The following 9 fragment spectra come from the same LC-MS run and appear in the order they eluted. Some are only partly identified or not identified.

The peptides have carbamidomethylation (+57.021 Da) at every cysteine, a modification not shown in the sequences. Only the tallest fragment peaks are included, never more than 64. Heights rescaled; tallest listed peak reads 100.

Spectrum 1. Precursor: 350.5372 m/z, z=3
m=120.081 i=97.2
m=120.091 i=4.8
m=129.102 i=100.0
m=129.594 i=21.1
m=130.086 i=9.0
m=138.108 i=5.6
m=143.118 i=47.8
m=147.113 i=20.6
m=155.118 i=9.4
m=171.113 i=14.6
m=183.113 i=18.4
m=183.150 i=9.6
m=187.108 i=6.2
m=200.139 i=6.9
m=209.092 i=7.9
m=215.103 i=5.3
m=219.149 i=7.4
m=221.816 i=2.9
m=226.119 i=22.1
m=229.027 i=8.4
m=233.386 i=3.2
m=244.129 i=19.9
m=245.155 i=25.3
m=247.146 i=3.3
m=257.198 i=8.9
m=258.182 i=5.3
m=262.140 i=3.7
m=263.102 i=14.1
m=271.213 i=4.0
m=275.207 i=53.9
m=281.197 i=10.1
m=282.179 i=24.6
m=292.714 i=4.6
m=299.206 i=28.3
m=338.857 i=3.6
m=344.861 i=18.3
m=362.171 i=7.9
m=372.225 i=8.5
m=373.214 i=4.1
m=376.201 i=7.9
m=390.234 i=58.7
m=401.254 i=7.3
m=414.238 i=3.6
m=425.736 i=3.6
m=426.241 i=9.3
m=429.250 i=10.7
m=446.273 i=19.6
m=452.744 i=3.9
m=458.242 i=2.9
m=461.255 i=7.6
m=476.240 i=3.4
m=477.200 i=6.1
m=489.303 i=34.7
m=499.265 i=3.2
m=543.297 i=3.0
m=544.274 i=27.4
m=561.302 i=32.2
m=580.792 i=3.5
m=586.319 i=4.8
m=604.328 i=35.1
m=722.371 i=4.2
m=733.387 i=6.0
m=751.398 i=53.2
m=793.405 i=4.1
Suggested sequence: KAVFDVDKK - 99%
Calculated mass: 1048.5917 Da; From protein: Succinyl-CoA:3-ketoacid coenzyme A transferase 1, mitochondrial (OXCT1, P55809); Order not fixed by the main ion series: none
Fragment annotation: y(1)-H2O 129.102; imm(F) 120.081; y(3) 390.234; y(2) 275.207; y(6) 751.398; int(AV-CO) 143.118; y(5) 604.328; y(4) 489.303; b(5) 561.302; b(3) 299.206; b(5)-NH3 544.274; y(4)++ 245.155; b(3)-NH3 282.179; y(2)-NH3++ 129.594; y(1) 147.113; int(DK) 244.129; b(4) 446.273; b(2)-NH3 183.113; precursor-NH3+++ 344.861; int(AV) 171.113; int(FD) 263.102; b(4)-NH3 429.250; b(3)-H2O 281.197; y(1)-NH3 130.086; y(2)-H2O 257.198; y(3)-H2O 372.225; y(6)++ 376.201; int(VFD) 362.171; y(8)++ 461.255; int(VF-CO) 219.149; b(2) 200.139; y(3)-NH3++ 187.108; int(FDVD) 477.200; y(6)-H2O 733.387; y(2)++ 138.108; y(2)-NH3 258.182; int(DV) 215.103; y(5)-H2O 586.319; a(3) 271.213; y(8)-NH3++ 452.744; y(7)++ 425.736; int(VF) 247.146

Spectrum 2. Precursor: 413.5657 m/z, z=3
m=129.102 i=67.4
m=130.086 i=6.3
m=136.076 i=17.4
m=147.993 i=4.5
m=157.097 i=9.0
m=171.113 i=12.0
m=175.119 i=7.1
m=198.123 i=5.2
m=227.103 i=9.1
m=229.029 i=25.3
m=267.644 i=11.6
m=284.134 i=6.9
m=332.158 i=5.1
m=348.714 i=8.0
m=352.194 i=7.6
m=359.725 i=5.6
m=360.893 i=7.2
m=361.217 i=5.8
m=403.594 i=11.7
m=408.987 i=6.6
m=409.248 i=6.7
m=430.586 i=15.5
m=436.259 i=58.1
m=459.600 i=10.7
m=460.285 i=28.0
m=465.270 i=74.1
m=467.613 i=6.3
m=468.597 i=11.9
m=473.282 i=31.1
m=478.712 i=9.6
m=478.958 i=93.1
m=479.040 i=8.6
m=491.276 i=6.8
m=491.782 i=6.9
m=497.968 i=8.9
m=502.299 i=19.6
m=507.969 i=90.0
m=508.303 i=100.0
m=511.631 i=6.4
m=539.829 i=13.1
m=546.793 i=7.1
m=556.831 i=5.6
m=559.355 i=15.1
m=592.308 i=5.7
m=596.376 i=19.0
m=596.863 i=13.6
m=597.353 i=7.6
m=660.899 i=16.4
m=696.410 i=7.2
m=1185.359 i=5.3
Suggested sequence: KEVGEHVVSVR - 90%
Calculated mass: 1237.6779 Da; From protein: Filamin-C (FLNC, Q14315); Order not fixed by the main ion series: K1-E2, V3-E5, S9-V10
Fragment annotation: y(4) 460.285; y(5) 559.355; y(6)++ 348.714; y(6) 696.410; y(10)-H2O++ 546.793; y(1) 175.119; y(9)++ M+1 491.782; y(9)++ 491.276; y(3) 361.217; b(6)-NH3++ 332.158

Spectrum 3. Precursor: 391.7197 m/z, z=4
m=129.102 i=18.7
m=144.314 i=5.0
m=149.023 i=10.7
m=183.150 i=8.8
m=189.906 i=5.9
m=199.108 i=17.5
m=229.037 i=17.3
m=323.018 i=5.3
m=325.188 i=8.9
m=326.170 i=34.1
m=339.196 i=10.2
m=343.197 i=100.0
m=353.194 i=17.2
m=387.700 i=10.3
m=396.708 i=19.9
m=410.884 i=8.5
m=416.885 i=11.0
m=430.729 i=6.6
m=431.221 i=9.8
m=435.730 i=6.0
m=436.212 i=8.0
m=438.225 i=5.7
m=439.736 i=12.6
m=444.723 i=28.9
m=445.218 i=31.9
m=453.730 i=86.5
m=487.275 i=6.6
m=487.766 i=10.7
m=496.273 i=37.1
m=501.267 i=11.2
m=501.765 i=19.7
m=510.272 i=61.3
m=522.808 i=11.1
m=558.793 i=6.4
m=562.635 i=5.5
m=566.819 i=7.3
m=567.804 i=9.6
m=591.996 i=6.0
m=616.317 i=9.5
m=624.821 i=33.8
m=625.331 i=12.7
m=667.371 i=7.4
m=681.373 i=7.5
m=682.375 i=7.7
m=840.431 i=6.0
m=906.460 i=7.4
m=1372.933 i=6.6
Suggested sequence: KVDPRKDAHSNLLA - 90%
Calculated mass: 1562.8529 Da; From protein: Protein NipSnap homolog 2 (NIPSNAP2, O75323); Order not fixed by the main ion series: K1-D3, P4-K6, D7-S10, L13-A14
Fragment annotation: b(3) 343.197; b(3)-NH3 326.170; b(11)++ 624.821; b(11)+++ 416.885; b(10)++ 567.804; b(11)-NH3++ 616.317; b(3)-H2O 325.188; b(12)++ 681.373; b(10)-H2O++ 558.793; y(8) 840.431

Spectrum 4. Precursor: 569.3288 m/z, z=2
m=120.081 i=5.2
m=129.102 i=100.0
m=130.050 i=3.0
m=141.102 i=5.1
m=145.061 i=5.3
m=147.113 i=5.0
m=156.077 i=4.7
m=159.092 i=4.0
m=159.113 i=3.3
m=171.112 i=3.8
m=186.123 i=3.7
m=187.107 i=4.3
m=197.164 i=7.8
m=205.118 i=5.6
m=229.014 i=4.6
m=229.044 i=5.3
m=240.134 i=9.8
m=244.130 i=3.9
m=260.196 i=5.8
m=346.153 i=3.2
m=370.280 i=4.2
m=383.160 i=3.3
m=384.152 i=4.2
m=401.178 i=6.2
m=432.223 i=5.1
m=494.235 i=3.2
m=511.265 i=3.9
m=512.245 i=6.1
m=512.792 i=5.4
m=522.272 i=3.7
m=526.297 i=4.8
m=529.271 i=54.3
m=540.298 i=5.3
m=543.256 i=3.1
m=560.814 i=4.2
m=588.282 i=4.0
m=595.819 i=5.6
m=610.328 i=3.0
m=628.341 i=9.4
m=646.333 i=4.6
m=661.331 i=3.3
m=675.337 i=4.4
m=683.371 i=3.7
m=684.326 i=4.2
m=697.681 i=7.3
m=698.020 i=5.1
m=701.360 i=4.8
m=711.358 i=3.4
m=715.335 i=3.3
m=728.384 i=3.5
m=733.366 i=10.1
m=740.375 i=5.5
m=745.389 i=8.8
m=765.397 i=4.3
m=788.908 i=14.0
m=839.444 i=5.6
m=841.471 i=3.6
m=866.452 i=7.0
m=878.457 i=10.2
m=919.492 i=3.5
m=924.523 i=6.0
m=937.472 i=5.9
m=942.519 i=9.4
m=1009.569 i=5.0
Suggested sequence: KGIVSYTEKL - 90%
Calculated mass: 1136.6441 Da; From protein: Prolyl endopeptidase-like (PREPL, Q4J6C6); Order not fixed by the main ion series: S5-E8, K9-L10
Fragment annotation: b(8) 878.457; y(2) 260.196; y(7) 839.444; y(6) 740.375; y(9) 1009.569; precursor-NH3++ 560.814; b(2) 186.123
Likely interfering peptide: KIGSLDNITHVPGGGNK (3+), giving y(1) 147.113; y(6) 529.271; y(7) 628.341; y(8) 765.397; b(8) 841.471; b(9) 942.519

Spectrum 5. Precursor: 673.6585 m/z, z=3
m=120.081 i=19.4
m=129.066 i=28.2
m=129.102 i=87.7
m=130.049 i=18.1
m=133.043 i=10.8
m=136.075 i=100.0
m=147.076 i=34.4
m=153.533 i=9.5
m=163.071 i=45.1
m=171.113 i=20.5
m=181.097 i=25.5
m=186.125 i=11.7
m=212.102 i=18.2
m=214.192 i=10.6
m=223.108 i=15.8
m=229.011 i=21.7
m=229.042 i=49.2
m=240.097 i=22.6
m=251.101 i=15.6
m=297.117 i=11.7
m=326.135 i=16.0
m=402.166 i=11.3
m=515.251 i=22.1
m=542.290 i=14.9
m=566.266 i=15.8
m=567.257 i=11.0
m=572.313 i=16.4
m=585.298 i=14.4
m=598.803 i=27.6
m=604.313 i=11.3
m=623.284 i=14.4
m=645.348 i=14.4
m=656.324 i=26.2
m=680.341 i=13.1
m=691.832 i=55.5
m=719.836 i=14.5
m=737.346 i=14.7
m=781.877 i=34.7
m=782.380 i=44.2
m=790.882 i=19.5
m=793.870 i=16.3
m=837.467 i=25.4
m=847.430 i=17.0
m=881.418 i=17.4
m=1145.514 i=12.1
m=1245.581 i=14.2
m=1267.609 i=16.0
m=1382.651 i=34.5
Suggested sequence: KTHSVNGITEEADPTIYSG - 90%
Calculated mass: 2017.9593 Da; From protein: Cold shock domain-containing protein E1 (CSDE1, O75534); Order not fixed by the main ion series: K1-I8, T9-E11, P14-T15, S18-G19
Fragment annotation: imm(Y) 136.075; b(13)++ 691.832; y(2) 163.071; b(15)-NH3++ 782.380; b(15)-H2O++ 781.877; b(13) 1382.651; b(11)++ 598.803; b(8) 837.467; b(15)++ 790.882; b(16)++ 847.430; y(3) 326.135; b(12) 1267.609

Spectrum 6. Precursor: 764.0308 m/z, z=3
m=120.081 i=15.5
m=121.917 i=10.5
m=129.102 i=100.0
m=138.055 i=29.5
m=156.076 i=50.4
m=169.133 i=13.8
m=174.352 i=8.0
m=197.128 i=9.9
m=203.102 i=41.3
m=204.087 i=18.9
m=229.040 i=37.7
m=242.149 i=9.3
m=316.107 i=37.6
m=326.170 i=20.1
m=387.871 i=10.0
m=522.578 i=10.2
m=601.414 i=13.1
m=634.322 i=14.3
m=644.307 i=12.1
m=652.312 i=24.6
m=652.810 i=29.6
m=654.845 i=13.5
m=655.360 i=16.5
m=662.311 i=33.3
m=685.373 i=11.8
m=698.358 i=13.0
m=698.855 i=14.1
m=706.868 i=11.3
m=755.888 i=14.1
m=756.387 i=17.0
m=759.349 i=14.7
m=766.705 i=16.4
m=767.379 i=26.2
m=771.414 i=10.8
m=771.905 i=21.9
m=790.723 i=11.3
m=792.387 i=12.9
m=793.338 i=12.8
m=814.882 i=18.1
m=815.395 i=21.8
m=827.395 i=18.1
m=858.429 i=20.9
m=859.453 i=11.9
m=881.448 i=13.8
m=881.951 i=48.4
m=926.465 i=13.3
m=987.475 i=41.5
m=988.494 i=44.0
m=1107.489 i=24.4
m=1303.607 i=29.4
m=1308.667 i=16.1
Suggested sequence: KEQEFPVEPVGEKSNYICH - 90%
Calculated mass: 2289.0736 Da; From protein: Rho-associated protein kinase 2 (ROCK2, O75116); Order not fixed by the main ion series: K1-F5, P6-V7, P9-V10, G11-K13, S14-I17
Fragment annotation: y(1) 156.076; b(8) 987.475; y(2) 316.107; b(5) 662.311; y(11)++ M+1 652.810; y(11) 1303.607; y(11)++ 652.312; y(9) 1107.489; b(7) 858.429; int(PVE) 326.170; y(14)++ 814.882; imm(F) 120.081; a(5) 634.322; y(6) 793.338; b(5)-H2O 644.307

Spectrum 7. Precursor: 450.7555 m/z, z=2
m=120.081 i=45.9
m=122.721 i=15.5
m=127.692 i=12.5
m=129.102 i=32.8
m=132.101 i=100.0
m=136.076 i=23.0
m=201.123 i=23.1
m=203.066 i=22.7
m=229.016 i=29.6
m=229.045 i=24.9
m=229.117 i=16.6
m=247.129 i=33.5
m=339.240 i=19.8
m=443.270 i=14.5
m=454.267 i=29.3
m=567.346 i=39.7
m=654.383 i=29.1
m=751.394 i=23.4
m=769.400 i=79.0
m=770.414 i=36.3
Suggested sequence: KPIDLSDL - 50% or LPKVESDL - 45%
The fragments do not clearly separate these candidates.
Fragment annotation, taking the likeliest candidate: y(1) 132.101; b(7) 769.400; b(5) 567.346; y(2) 247.129; b(4) 454.267; b(6) 654.383; b(7)-H2O 751.394; int(LS) 201.123; int(SD) 203.066; b(3) 339.240; y(2)-H2O 229.117

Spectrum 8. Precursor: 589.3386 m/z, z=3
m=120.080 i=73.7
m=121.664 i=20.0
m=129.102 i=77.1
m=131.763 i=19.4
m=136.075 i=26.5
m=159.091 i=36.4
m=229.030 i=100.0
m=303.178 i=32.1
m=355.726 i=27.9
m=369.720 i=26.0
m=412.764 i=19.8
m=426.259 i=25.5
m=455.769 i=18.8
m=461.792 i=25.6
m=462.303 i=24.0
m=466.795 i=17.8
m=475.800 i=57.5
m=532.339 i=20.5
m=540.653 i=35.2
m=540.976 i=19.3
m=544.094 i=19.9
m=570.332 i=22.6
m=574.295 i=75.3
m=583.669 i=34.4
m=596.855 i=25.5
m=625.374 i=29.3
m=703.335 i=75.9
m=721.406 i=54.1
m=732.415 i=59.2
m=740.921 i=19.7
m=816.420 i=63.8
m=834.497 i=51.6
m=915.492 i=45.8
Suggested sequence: (+42.01)-AARRGALIVLEGVDRAG - 90%
Calculated mass: 1764.9959 Da; From protein: Thymidylate kinase (DTYMK, P23919); Order not fixed by the main ion series: A1-L7, V13-D14, R15-G17
Fragment annotation: y(7) 703.335; y(6) 574.295; y(8) 816.420; b(14)++ 732.415; b(9)++ 475.800; b(7)-NH3 721.406; b(8)-NH3 834.497; y(9) 915.492; precursor-NH3+++ 583.669; y(3) 303.178; b(12)++ 625.374; b(7)++ 369.720; b(8)++ 426.259; b(11)++ 596.855; b(10)++ 532.339; b(9)-H2O++ 466.795

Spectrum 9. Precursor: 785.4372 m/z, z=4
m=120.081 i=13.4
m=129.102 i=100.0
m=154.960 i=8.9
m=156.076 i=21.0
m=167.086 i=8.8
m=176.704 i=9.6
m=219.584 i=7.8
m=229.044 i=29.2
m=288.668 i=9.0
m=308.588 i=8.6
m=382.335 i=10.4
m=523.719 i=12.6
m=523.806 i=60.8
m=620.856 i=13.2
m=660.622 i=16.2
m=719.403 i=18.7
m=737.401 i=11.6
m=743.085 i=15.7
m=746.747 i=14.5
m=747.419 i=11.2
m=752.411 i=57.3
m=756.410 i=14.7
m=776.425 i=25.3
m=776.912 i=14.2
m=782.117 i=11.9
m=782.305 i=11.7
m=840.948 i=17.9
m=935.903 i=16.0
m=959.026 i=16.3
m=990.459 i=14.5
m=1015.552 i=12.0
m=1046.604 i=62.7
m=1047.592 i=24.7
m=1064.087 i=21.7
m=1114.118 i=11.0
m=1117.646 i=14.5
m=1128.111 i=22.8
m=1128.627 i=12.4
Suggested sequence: KAAVAWEAGKPLSIEEIEVAPPKAHEVRI - 90%
Calculated mass: 3137.7237 Da; From protein: Alcohol dehydrogenase class-3 (ADH5, P11766); Order not fixed by the main ion series: K1-K10, S13-E15, I17-V19, P21-I29
Fragment annotation: y(9) 1046.604; y(9)++ 523.806; b(15)++ 776.425; y(19)++ 1064.087; b(16)++ 840.948; y(17)++ 959.026; y(10) 1117.646; y(18)++ 1015.552

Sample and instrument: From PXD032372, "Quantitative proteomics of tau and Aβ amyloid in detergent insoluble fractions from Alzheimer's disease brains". The sample material stems from Homo sapiens. 1% sarkosyl extraction of frontal cortex, 100,000g pellet, trypsin or Lys-N digestion, stable isotope labelled standards, label-free LC-MS/MS on Orbitrap. Experimental condition: material: frontal cortex; clinical group: Alzheimer's disease. The proteins had been digested by Lys-N. Fragmentation was carried out by HCD, with Orbitrap Eclipse as the instrument.